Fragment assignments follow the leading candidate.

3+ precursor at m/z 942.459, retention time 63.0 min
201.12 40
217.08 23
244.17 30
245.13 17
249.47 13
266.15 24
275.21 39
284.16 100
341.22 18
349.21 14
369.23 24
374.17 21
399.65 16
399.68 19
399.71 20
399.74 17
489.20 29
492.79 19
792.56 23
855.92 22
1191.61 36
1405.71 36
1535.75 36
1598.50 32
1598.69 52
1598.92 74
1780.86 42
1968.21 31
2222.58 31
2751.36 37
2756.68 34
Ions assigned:
- y2 +KK, 275.21
- y11, 1191.61
- y13 +DV, 1405.71
- b2 +IS, 201.12
- b3-H2O, 284.16
- internal PFE, 374.17
- internal DPFE, 489.20
Possible identities:
1. ISTVTSEDVDPFEDVTAATNEITDKK (confidence 60%)

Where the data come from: The sample was obtained from Schistosoma mansoni. Sample conditions: material: esophageal fragment; time: adult, 45 days after mouse infection. The protein sample was treated with trypsin for digestion.